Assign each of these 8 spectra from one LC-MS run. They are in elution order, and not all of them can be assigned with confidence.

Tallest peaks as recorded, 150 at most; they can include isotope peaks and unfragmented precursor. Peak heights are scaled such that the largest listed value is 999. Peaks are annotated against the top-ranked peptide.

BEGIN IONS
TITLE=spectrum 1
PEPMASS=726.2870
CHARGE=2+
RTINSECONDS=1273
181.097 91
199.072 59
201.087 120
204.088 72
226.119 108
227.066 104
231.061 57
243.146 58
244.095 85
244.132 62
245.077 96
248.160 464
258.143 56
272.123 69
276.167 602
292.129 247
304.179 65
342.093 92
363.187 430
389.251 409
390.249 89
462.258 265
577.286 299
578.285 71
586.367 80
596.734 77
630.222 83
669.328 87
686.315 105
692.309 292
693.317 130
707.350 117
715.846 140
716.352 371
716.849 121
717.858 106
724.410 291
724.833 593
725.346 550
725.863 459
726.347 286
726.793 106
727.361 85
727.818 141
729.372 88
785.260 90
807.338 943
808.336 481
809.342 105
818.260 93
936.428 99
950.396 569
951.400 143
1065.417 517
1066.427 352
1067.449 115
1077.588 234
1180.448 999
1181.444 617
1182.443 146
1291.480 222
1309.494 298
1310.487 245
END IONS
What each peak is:
248.160	y2
363.187	y3
462.258	y4
577.286	y5
692.309	y6
807.338	y7
950.396	y8
1065.417	y9
1180.448	y10
1309.494	y11
272.123	b3
1291.480	y11-H2O
244.132	a3
201.087	int. AE
227.066	int. ED-H2O
231.061	int. DD
245.077	int. ED
578.285	y5+i
693.317	y6+i
808.336	y7+i
809.342	y7+2i
951.400	y8+i
1066.427	y9+i
1181.444	y10+i
1182.443	y10+2i
1310.487	y11+i
Interpretation: AAEDDE[Methyl]DDDVDTK (prob. 0.90)

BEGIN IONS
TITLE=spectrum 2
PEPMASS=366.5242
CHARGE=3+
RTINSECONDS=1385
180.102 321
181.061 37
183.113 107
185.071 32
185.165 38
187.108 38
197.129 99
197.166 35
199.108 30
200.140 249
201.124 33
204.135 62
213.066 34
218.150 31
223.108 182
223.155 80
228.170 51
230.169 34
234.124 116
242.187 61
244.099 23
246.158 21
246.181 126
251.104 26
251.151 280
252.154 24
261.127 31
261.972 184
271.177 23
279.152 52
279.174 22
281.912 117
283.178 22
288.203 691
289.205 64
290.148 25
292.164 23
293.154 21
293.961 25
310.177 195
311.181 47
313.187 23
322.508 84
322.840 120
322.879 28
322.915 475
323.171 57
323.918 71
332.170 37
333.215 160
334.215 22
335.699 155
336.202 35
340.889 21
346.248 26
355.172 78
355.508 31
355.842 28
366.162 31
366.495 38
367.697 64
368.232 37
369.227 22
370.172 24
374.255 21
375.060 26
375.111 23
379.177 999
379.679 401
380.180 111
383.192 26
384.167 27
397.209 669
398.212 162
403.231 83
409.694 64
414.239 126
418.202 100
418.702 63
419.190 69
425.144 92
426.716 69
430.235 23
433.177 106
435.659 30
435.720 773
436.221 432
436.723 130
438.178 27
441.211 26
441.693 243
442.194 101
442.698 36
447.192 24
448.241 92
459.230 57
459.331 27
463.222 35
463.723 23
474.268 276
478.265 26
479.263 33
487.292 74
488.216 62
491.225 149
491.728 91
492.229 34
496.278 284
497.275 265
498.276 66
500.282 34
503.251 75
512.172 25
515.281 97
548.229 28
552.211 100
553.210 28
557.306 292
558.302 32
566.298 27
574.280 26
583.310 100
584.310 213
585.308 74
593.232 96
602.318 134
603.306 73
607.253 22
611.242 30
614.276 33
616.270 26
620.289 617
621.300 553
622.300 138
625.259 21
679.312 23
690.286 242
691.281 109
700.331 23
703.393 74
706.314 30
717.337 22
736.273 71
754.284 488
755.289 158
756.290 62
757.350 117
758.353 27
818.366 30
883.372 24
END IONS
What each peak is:
246.181	y2
333.215	y3
448.241	y4
620.289	y6
757.350	y7
379.177	y7^2
435.720	y8^2
228.170	y2-H2O
430.235	y4-H2O
370.172	y7-H2O^2
426.716	y8-H2O^2
200.140	a2
425.144	int. HGS[Formyl]D
334.215	y3+i
379.679	y7^2+i
380.180	y7^2+2i
436.221	y8^2+i
436.723	y8^2+2i
758.353	y7+i
Interpretation: NIIHGS[Formyl]DSVK (prob. 0.90)

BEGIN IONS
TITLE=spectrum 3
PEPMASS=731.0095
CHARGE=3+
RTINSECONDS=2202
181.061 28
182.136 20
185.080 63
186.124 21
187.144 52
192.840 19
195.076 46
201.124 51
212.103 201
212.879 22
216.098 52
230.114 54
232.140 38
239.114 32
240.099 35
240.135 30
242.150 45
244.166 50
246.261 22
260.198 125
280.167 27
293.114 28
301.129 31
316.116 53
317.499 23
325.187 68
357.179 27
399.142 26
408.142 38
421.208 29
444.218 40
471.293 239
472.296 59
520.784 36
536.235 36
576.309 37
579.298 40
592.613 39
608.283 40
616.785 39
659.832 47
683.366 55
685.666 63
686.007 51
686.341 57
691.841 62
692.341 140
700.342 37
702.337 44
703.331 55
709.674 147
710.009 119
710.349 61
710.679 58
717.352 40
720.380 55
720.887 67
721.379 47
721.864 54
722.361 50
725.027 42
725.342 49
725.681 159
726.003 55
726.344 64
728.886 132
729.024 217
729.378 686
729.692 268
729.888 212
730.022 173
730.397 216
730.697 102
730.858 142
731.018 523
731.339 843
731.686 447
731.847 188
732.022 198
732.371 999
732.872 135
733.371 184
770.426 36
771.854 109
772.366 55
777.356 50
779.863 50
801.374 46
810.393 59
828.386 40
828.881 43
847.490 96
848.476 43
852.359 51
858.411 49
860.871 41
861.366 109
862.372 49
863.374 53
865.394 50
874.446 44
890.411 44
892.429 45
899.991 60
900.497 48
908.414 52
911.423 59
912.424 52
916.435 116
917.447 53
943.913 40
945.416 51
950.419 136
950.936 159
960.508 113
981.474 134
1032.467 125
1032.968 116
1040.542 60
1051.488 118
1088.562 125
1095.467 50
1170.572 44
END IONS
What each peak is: none
Interpretation: unidentified

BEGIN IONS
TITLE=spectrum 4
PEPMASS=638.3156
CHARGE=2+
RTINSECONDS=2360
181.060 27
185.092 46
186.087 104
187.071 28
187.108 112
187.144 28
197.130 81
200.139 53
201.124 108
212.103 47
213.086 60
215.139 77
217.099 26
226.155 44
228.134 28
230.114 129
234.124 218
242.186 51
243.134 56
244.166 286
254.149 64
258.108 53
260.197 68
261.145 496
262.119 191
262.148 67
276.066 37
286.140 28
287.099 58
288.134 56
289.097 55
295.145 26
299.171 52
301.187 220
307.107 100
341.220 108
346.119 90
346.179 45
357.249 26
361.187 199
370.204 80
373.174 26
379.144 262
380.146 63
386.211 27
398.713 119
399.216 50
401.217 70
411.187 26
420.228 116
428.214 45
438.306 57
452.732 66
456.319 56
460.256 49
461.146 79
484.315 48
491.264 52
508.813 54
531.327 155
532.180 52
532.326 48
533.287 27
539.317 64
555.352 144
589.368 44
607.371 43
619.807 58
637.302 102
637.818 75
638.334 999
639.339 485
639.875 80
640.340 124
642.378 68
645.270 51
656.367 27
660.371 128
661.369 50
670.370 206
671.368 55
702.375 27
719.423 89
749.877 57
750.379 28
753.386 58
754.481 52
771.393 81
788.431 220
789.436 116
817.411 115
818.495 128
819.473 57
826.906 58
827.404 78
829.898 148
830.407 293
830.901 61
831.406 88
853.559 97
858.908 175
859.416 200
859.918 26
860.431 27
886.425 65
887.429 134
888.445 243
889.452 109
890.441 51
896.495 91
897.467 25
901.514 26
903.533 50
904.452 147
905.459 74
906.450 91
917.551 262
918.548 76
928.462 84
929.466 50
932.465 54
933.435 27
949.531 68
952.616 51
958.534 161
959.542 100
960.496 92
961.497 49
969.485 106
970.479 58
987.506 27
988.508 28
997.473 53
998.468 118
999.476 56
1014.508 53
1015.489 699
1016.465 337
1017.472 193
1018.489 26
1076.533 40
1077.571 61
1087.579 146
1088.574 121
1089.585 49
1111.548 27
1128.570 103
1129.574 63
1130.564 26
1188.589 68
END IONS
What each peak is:
261.145	y2
242.186	b2
484.315	b4
555.352	b5
830.407	b7
887.429	b8
1015.489	b9
1128.570	b10
243.134	y2-H2O
428.214	y4-H2O
997.473	b9-H2O
998.468	b9-NH3
1111.548	b10-NH3
456.319	a4
299.171	int. GQL
346.119	int. C[Carbamidomethyl]GQ
461.146	int. DC[Carbamidomethyl]GQ
262.148	y2+i
831.406	b7+i
999.476	b9-NH3+i
1129.574	b10+i
Interpretation: KIT[Formyl]IADC[Carbamidomethyl]GQLE (prob. 0.75)

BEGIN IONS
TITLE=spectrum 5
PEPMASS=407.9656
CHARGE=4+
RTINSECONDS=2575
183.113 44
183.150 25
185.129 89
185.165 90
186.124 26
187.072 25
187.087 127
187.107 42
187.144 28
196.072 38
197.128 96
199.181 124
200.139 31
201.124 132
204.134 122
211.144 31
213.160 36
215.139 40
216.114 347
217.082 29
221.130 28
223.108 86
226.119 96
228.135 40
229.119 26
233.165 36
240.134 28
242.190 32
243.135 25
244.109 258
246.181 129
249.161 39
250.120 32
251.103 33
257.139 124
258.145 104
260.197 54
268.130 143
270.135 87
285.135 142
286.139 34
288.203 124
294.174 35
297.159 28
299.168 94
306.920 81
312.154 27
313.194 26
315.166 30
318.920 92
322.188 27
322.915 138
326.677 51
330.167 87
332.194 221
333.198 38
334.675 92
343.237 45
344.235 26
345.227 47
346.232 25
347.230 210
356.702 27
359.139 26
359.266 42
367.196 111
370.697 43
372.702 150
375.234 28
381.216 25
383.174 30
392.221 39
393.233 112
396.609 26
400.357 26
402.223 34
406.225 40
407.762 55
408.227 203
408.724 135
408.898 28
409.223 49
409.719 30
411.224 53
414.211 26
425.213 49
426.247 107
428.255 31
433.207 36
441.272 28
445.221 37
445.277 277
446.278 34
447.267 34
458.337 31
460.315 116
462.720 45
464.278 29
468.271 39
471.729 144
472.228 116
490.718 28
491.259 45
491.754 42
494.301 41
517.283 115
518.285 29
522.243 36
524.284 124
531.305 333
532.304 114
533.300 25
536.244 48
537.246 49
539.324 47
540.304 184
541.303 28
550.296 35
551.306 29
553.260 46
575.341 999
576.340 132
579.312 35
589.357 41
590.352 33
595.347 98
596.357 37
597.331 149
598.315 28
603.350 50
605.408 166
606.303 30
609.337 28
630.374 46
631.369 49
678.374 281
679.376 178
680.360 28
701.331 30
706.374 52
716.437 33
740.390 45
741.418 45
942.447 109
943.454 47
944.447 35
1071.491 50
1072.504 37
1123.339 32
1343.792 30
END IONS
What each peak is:
332.194	y3
445.277	y4
334.675	y12^4
294.174	b2
393.233	b3
540.304	b4
597.331	b5
299.168	b5^2
740.390	b6
370.697	b6^2
414.211	b7^2
942.447	b8
471.729	b8^2
1071.491	b9
536.244	b9^2
315.166	y3-NH3
428.255	y4-NH3
375.234	b3-H2O
579.312	b5-H2O
462.720	b8-H2O^2
333.198	y3+i
446.278	y4+i
472.228	b8^2+i
541.303	b4+i
943.454	b8+i
Interpretation: RHVFGE[Methyl]SDELIGQK (prob. 0.90)

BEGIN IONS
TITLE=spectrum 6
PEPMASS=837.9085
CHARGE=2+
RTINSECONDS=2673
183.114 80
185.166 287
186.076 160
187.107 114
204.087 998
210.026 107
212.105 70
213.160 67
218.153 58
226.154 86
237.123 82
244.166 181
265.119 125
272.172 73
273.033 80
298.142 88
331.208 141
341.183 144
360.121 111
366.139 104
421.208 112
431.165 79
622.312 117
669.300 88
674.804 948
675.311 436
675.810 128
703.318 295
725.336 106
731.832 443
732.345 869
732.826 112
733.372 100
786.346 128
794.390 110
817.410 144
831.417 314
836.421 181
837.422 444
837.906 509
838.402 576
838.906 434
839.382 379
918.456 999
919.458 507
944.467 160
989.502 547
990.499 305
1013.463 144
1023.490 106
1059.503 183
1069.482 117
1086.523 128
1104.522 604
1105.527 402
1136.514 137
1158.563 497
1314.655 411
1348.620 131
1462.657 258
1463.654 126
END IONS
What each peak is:
331.208	y3
732.345	y6
831.417	y7
918.456	y8
989.502	y9
1104.522	y10
1348.620	y12
674.804	y12^2
703.318	y13^2
1462.657	y14
731.832	y14^2
213.160	b2
1086.523	b11
185.166	a2
837.906	precursor^2
187.107	int. SV
212.105	int. GGP
431.165	int. PM[Oxidation]DA
675.311	y12^2+i
675.810	y12^2+2i
838.402	precursor^2+i
838.906	precursor^2+2i
919.458	y8+i
990.499	y9+i
1105.527	y10+i
1463.654	y14+i
Interpretation: LVGGPM[Oxidation]DASVE[Methyl]EEGVR (prob. 0.30); alternatively LVGGPM[Oxidation]DASVEE[Methyl]EGVR (prob. 0.30); alternatively LVGGPM[Oxidation]DASVEEE[Methyl]GVR (prob. 0.30)
Positional isomers that this scan does not fully resolve.

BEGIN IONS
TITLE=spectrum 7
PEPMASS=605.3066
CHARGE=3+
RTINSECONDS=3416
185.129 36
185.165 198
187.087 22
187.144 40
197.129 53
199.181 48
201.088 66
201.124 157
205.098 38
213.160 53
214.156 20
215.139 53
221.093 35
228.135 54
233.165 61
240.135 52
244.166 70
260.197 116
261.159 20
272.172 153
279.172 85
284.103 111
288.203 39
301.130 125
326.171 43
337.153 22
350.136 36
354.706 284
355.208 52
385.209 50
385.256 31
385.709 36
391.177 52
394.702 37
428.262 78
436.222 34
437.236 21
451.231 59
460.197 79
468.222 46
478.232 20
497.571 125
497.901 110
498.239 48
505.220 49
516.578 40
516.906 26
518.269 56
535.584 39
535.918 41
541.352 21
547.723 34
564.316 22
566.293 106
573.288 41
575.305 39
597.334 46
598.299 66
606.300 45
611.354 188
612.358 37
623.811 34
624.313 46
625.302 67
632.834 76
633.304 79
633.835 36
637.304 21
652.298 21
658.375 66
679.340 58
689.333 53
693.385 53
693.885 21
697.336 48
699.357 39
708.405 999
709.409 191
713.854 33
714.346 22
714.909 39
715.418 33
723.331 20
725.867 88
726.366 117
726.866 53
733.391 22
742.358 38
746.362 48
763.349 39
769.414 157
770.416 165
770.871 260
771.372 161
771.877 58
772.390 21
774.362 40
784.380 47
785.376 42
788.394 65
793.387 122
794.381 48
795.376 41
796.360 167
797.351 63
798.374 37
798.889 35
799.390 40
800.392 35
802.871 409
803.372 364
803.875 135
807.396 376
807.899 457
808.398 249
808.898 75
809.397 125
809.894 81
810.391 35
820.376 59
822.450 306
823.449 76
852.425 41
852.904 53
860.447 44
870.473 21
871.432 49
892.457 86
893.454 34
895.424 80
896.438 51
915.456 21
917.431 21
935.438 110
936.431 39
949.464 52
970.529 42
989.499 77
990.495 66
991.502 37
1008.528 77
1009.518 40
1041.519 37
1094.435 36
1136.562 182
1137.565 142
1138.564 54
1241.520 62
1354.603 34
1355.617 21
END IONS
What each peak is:
260.197	y2
187.144	y3^2
860.447	y7
989.499	y8
1136.562	y9
632.834	y10^2
725.867	y12^2
807.396	y13^2
201.124	b2
624.313	y10-NH3^2
798.889	y13-NH3^2
726.366	y12^2+i
726.866	y12^2+2i
799.390	y13-NH3^2+i
807.899	y13^2+i
808.398	y13^2+2i
808.898	y13^2+3i
990.495	y8+i
991.502	y8+2i
1137.565	y9+i
1138.564	y9+2i
Interpretation: SIYGEKFED[Dehydrated]ENFILK (prob. 0.25); alternatively SIYGEKFEDE[Dehydrated]NFILK (prob. 0.10)
Positional isomers that this scan does not fully resolve.

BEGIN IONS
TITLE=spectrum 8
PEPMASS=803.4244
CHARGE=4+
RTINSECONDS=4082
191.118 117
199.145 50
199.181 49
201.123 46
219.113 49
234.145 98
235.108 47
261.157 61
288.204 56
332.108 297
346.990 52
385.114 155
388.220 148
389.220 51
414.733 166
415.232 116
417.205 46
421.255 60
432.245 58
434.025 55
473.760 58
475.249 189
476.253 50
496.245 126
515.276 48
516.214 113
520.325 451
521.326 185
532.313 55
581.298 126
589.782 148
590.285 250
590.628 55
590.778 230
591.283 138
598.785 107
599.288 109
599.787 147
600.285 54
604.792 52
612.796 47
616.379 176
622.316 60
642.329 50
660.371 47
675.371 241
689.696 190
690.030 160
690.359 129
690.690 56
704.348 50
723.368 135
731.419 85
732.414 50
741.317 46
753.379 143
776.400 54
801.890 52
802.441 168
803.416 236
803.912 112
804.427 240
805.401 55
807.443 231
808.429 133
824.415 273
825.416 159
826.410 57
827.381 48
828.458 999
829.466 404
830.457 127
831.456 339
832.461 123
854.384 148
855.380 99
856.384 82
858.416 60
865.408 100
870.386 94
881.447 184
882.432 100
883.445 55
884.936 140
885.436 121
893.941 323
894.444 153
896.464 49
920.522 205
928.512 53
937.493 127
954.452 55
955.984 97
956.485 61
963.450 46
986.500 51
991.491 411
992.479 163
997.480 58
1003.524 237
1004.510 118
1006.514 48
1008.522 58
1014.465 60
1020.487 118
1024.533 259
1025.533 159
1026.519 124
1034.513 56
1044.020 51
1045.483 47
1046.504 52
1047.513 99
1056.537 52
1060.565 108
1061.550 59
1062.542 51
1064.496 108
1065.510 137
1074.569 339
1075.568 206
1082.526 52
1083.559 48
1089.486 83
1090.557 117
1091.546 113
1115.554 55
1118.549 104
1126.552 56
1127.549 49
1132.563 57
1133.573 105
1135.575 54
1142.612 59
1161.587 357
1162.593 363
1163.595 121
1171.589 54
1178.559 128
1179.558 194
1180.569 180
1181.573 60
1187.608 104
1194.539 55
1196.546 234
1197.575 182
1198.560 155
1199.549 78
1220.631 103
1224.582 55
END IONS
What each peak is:
288.204	y2
616.379	y5
828.458	y7
414.733	y7^2
421.255	b4
520.325	b5
731.419	b7
473.760	b9^2
1162.593	b11
955.984	b17^2
689.696	b18^3
1091.546	b19^2
830.457	y14-H2O^2
928.512	b9-H2O
515.276	b10-H2O^2
1126.552	b20-NH3^2
415.232	y7^2+i
521.326	b5+i
690.030	b18^3+i
690.359	b18^3+2i
690.690	b18^3+3i
829.466	y7+i
956.485	b17^2+i
1163.595	b11+i
Interpretation: HGLLVPNNTTDQELQHIRN[Deamidated]SLPDTVQIR selected as M+1 (prob. 0.35); alternatively HGLLVPNNTTDQELQ[Deamidated]HIRNSLPDTVQIR selected as M+1 (prob. 0.20); alternatively HGLLVPNNTTDQ[Deamidated]ELQHIRNSLPDTVQIR selected as M+1 (prob. 0.20); alternatively HGLLVPNNTTDQELQHIRNSLPDTVQIR selected as M+2 (prob. 0.10)
Deamidation and a 13C precursor both add about 1 Da.

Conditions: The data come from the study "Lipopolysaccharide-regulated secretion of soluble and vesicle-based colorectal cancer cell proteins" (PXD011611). The sample material stems from Homo sapiens. Experimental condition: health: colorectal cancer. The proteins were cleaved with trypsin. The fragmentation method was HCD, and the measurements were made on Q Exactive.